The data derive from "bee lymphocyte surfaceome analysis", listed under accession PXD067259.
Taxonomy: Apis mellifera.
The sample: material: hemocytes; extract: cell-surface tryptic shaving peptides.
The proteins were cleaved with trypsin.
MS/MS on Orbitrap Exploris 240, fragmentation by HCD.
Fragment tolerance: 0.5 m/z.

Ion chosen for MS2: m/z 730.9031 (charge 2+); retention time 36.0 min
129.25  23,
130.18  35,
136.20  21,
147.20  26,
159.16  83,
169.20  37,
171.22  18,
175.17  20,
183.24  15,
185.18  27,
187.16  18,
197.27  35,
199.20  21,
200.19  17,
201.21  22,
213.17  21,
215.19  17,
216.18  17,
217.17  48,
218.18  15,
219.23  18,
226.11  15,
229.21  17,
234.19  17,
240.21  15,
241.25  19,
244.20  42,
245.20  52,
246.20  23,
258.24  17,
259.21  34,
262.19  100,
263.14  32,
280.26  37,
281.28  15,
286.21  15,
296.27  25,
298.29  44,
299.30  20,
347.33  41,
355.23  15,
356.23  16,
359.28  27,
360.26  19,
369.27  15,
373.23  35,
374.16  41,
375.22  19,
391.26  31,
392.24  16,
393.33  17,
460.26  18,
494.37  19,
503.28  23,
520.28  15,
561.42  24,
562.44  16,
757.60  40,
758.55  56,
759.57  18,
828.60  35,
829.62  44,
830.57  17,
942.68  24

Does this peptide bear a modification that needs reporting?
Nope.

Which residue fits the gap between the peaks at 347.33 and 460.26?
For a gap of 112.93, the match is leucine or isoleucine (L/I), with residue mass 113.08.

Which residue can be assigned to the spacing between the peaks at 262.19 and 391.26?
The separation is 129.07, consistent with glutamate (E) at residue mass 129.04.

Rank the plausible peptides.
  FNEEIAPVTITVK	very strong, 99%

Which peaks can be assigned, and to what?
262.19: b2; 245.20: b2-NH3; 244.20: b2-H2O; 374.16: b3-NH3; 347.33: y3; 757.60: y7; 373.23: b3-H2O; 828.60: y8; 391.26: b3; 147.20: y1; 561.42: y5; 129.25: y1-H2O; 503.28: b4-NH3; 460.26: y4; 229.21: y2-NH3; 234.19: a2; 520.28: b4

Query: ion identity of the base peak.
The peak at m/z 262.19 comes from b2, that is, the first 2 residues (FN), charge 1+.

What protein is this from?
3-ketoacyl-CoA thiolase, mitochondrial (408291, A0A7M7R2I6), residues 201 to 213.

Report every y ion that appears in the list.
y1, y3, y4, y5, y7 and y8.

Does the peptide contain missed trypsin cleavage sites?
No missed sites.